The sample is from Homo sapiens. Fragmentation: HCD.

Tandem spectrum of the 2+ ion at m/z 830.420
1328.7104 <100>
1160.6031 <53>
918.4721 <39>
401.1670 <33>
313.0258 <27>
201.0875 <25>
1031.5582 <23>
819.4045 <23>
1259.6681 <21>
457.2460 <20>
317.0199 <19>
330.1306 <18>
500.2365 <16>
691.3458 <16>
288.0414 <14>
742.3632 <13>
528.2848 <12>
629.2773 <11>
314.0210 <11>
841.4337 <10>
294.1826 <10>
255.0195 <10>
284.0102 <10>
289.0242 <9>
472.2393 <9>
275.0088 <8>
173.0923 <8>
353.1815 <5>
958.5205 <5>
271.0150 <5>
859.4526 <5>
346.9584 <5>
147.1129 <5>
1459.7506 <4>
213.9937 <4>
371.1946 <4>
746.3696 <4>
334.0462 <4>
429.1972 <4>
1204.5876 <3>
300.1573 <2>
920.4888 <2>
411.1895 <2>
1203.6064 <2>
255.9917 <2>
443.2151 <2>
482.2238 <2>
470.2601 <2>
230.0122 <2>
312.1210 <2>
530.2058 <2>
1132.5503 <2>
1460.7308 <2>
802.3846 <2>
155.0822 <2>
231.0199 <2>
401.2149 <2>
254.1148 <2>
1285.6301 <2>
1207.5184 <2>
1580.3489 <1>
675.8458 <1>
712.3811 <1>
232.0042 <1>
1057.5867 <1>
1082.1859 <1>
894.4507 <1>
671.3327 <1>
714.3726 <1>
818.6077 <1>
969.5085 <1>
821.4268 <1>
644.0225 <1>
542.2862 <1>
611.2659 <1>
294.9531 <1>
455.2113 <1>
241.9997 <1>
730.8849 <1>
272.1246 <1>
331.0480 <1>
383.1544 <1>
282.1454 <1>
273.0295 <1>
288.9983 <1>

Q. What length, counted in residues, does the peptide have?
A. 14 amino acid residues.

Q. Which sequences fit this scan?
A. AEEAVELVQYAYFK, probability 99%

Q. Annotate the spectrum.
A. y9+ at 1160.6031, y7+ at 918.4721, b4+ at 401.1670, b2+ at 201.0875, y8+ at 1031.5582, y6+ at 819.4045, y10+ at 1259.6681, y3+ at 457.2460, b3+ at 330.1306, b5+ at 500.2365, y5+ at 691.3458, b7+ at 742.3632, y4+ at 528.2848, b6+ at 629.2773, b8+ at 841.4337, y2+ at 294.1826, a5+ at 472.2393, a2+ at 173.0923, y1+ at 147.1129, y12+ at 1459.7506, internal EEAV at 429.1972, internal EAV at 300.1573, b5-H2O+ at 482.2238, internal ELVQ at 470.2601, b3-H2O+ at 312.1210, b10+ at 1132.5503, y6-NH3+ at 802.3846, a7+ at 714.3726, b6-H2O+ at 611.2659, b4-H2O+ at 383.1544, internal EAV-H2O at 282.1454

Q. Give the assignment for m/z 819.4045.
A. m/z 819.4045 is y6+: the last 6 residues (QYAYFK), charge 1+.

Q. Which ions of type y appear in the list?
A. y1, y2, y3, y4, y5, y6, y7, y8, y9, y10 and y12.